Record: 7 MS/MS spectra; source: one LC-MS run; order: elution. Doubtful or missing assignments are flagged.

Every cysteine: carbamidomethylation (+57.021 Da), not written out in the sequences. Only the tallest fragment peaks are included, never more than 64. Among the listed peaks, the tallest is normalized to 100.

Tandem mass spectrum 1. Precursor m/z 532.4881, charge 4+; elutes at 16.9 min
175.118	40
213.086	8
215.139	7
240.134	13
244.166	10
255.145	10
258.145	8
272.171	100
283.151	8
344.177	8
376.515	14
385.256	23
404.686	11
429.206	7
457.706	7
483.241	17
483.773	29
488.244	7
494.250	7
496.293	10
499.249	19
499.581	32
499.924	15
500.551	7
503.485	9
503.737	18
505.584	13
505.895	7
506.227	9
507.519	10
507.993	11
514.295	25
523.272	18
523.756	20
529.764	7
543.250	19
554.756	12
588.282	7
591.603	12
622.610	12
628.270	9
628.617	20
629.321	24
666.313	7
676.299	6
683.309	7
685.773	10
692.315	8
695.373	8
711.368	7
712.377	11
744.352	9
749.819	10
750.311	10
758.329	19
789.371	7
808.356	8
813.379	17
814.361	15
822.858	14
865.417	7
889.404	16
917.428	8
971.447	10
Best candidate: KQGGGDHQIHSAS(+79.97)DDEIPR (favoured, 75%); or KQGGGDHQIHS(+79.97)ASDDEIPR (outside chance, 25%)
Peak annotations, taking the likeliest candidate:
ion	m/z
y1	175.118
y2	272.171
y3	385.256
y4	514.295
y5	629.321
y6	744.352
b6	543.250
b8	808.356
b8²⁺	404.686
b10²⁺	529.764
b14²⁺	749.819
y2-NH3	255.145
y4-H2O	496.293
y7-H3PO4	813.379
y9-H3PO4	971.447
y10-H3PO4²⁺	554.756
b2-NH3	240.134
b15-H3PO4²⁺	758.329
b16-H3PO4²⁺	822.858
p-H3PO4⁴⁺	507.993

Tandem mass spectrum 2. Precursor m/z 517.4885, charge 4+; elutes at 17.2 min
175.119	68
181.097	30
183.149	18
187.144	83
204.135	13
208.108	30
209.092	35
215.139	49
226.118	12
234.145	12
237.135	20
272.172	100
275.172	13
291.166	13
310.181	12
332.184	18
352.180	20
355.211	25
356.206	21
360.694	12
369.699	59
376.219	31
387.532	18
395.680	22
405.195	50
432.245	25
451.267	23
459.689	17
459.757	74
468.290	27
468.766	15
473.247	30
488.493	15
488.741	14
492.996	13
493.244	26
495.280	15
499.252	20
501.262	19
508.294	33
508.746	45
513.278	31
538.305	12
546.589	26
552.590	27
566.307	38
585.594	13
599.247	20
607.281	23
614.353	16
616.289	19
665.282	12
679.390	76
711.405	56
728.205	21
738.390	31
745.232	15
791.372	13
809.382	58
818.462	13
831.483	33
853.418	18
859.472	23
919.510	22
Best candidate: TLVHSSS(+79.97)DGHIDPQHTAGK (uncertain, 55%); or TLVHSS(+79.97)SDGHIDPQHTAGK (outside chance, 35%); or TLVHS(+79.97)SSDGHIDPQHTAGK (outside chance, 5%)
Peak annotations, taking the likeliest candidate:
ion	m/z
y2	204.135
y3	275.172
y4	376.219
y5	513.278
y7	738.390
y7²⁺	369.699
y8	853.418
y11³⁺	387.532
b2	215.139
b4	451.267
b5	538.305
b12²⁺	665.282
y7-H2O²⁺	360.694
b8-H3PO4	809.382
b8-H3PO4²⁺	405.195
b12-H3PO4²⁺	616.289
a2	187.144
p-H3PO4⁴⁺	492.996
p-H3PO4⁴⁺+i	493.244

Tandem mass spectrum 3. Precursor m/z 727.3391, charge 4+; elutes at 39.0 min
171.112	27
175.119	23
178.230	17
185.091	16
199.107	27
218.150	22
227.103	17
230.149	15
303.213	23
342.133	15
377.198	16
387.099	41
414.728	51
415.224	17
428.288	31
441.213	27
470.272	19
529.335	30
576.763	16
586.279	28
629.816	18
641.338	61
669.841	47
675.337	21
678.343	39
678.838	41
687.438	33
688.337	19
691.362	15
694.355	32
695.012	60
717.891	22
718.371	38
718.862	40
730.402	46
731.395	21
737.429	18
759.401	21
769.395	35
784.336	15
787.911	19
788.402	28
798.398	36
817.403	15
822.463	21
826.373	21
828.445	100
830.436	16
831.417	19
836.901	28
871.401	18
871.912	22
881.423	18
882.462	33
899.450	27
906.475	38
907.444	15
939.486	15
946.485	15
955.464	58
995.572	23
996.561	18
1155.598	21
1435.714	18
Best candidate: TPEKLDNTPAS(+79.97)PPRS(+79.97)PTEPSDTPIAK (probable, 85%); or none of these (outside chance, 15%)
Peak annotations:
ion	m/z
y2	218.150
y4	428.288
y5	529.335
y7	731.395
y8	828.445
y8²⁺	414.728
y11	1155.598
y15²⁺	836.901
b2	199.107
b7	798.398
b8	899.450
y9-H2O	939.486
y15-H3PO4²⁺	787.911
y16-H3PO4²⁺	871.401
y18-H3PO4²⁺	955.464
a2	171.112

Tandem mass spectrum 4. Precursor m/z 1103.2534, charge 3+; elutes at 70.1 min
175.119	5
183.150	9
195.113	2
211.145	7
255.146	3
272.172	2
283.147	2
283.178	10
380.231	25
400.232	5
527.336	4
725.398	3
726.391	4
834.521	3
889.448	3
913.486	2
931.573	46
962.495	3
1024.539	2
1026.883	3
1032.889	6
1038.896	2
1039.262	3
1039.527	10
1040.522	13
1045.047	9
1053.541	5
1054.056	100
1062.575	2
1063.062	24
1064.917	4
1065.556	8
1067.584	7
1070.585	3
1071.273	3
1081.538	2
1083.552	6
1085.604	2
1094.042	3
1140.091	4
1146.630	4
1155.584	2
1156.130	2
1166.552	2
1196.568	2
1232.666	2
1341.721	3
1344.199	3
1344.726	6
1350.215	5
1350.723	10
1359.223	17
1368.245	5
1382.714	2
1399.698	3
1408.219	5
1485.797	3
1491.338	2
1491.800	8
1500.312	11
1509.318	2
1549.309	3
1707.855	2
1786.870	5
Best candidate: LPPGKPGVGDVSRPFSPPIHSSS(+79.97)PPPIAPLAR (uncertain, 55%); or LPPGKPGVGDVSRPFSPPIHS(+79.97)SSPPPIAPLAR (outside chance, 15%); or LPPGKPGVGDVSRPFSPPIHSS(+79.97)SPPPIAPLAR (outside chance, 5%); or LPPGKPGVGDVSRPFS(+79.97)PPIHSSSPPPIAPLAR (outside chance, 5%)
Peak annotations, taking the likeliest candidate:
ion	m/z
y1	175.119
y5	527.336
y8	834.521
y9	931.573
y19²⁺	1024.539
y27²⁺	1408.219
y30²⁺	1549.309
y31³⁺	1065.556
b2	211.145
y10-NH3	1081.538
y22-H3PO4²⁺	1146.630
y24-H3PO4²⁺	1232.666
y27-H3PO4²⁺	1359.223
y27-NH3²⁺	1399.698
y30-H3PO4²⁺	1500.312
b23-H3PO4²⁺	1140.091
b27-NH3²⁺	1382.714
a2	183.150
p-H3PO4³⁺	1070.585
int PGK	283.178
int PPGK	380.231

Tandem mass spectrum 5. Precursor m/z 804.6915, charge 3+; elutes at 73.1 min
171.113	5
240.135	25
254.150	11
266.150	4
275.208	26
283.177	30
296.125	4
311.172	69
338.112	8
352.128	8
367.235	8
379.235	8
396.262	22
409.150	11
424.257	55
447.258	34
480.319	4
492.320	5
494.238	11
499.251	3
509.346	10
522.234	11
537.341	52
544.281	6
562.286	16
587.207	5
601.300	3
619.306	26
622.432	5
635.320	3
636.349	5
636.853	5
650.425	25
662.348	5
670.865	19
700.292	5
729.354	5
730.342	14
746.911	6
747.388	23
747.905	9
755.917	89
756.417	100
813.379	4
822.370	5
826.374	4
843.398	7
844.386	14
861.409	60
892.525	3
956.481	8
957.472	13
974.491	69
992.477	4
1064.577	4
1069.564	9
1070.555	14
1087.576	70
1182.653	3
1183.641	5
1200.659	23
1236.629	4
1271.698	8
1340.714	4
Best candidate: APVSVACGGES(+79.97)PLDGICLSEADK (outside chance, 35%); or APVS(+79.97)VACGGESPLDGICLSEADK (outside chance, 25%); or none of these (uncertain, 40%)
Peak annotations, taking the likeliest candidate:
ion	m/z
y6	662.348
y7	822.370
y9	992.477

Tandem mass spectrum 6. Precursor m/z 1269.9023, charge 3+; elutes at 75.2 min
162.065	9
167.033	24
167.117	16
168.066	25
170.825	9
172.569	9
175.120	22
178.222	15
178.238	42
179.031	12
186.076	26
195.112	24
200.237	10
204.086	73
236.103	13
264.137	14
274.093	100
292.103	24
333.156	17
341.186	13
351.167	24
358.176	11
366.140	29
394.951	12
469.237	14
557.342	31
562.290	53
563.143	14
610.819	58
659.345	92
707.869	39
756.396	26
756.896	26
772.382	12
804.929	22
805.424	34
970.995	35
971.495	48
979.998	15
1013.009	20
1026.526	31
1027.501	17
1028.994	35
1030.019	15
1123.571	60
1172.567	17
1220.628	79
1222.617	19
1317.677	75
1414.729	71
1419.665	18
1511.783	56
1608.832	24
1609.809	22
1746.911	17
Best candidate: T(+79.97)LGSQSFNTSDSTMLTPPSS(+79.97)PPPPPPPNEEPATLR (outside chance, 30%); or TLGS(+79.97)QSFNTSDSTMLTPPSS(+79.97)PPPPPPPNEEPATLR (outside chance, 15%); or T(+79.97)LGSQSFNTSDSTMLTPPS(+79.97)SPPPPPPPNEEPATLR (outside chance, 5%); or TLGSQSFNTS(+79.97)DSTMLTPPSS(+79.97)PPPPPPPNEEPATLR (outside chance, 5%); or none of these (uncertain, 45%)
Peak annotations, taking the likeliest candidate:
ion	m/z
y1	175.120
y5	557.342
y9	1026.526
y10	1123.571
y10²⁺	562.290
y11	1220.628
y11²⁺	610.819
y12	1317.677
y12²⁺	659.345
y13	1414.729
y13²⁺	707.869
y14	1511.783
y14²⁺	756.396
y15	1608.832
y15²⁺	804.929
y19²⁺	1028.994
y19-H3PO4²⁺	979.998
b4-H3PO4	341.186
b5-H3PO4	469.237
int PP-CO	167.117
int PP	195.112
y14²⁺+i	756.896
y15²⁺+i	805.424

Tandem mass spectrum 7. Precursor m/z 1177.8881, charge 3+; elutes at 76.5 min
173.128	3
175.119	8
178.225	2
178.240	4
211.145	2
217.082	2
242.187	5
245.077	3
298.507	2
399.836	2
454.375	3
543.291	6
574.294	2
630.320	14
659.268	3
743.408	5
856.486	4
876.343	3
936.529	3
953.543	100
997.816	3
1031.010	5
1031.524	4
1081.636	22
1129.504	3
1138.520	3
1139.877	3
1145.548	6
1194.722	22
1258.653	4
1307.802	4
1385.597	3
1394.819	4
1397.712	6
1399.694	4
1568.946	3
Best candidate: IS(+79.97)ENYSDKSDVENADESSSSILKPLISPAAER (outside chance, 15%); or ISENYSDKSDVENADES(+79.97)SSSILKPLISPAAER (outside chance, 15%); or ISENYSDKS(+79.97)DVENADESSSSILKPLISPAAER (outside chance, 15%); or ISENYS(+79.97)DKSDVENADESSSSILKPLISPAAER (outside chance, 15%); or none of these (uncertain, 40%)
Peak annotations, taking the likeliest candidate:
ion	m/z
y1	175.119
y5	543.291
y6	630.320
y7	743.408
y8	856.486
y9	953.543
y10	1081.636
y11	1194.722
y12	1307.802
y13	1394.819
int PL	211.145
int ES	217.082
int LK	242.187
int DE	245.077

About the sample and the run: Taxon: Mus musculus. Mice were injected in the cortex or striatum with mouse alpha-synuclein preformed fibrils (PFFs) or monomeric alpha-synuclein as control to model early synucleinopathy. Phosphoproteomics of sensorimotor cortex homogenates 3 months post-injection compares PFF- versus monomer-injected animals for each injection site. Cortex homogenized in ammonium bicarbonate with inhibitors, acetone precipitated, reduced/alkylated (iodoethanol), barocycler trypsin digestion, C18 desalting, PolyMAC phosphopeptide enrichment; nanoLC C18 160-min gradient, Orbitrap Fusion Lumos DDA HCD. Experimental condition: strain: C57; material: sensorimotor cortex homogenate; treatment: monomeric alpha-synuclein (control); time: 3 months post-injection; extract: phosphopeptide enrichment (PolyMAC). The protein sample was treated with trypsin for digestion. Precursors were fragmented using HCD; instrument: Orbitrap Fusion Lumos.